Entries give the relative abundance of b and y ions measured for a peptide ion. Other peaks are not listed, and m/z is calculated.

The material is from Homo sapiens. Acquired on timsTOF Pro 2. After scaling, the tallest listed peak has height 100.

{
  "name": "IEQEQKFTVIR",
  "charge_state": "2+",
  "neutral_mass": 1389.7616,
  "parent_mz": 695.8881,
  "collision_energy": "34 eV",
  "mz_values": [288.203,371.193,488.319,500.235,628.294,635.388,763.482,891.541,903.457,1020.584,1148.642,1216.657],
  "intensity_values": [16,52,75,100,45,78,78,69,61,70,88,25],
  "annotation": ["y2","b3","y4","b4","b5","y5","y6","y7","b7","y8","y9","b10"]
}

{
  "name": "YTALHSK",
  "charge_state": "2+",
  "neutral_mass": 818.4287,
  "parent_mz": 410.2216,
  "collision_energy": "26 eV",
  "mz_values": [265.118,336.155,371.204,449.239,484.288,555.325,656.373,673.330],
  "intensity_values": [33,60,27,40,28,100,79,13],
  "annotation": ["b2","b3","y3","b4","y4","y5","y6","b6"]
}

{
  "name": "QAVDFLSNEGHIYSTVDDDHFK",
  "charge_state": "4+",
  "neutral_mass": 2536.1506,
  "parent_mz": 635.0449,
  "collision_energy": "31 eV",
  "mz_values": [294.181,331.151,388.664,414.198,431.240,438.198,488.722,546.267,561.267,661.294,670.312,674.351,737.852,738.841,761.383,767.352,776.321,781.368,831.873,875.389,875.426,888.895,932.411,976.437,988.953,1062.487,1063.469,1120.000,1226.532,1339.616,1476.675],
  "intensity_values": [10,22,20,12,19,13,15,6,17,35,22,17,15,20,7,17,100,15,8,13,18,19,50,16,7,10,10,21,3,10,3],
  "annotation": ["y2","y5++","y6++","b4","y3","y7++","y8++","y4","b5","y5","y11++","b6","b13++","y12++","b7","y13++","y6","b14++","y14++","y7","b8","y15++","y16++","y8","y17++","y18++","y9","y19++","y10","y11","y12"]
}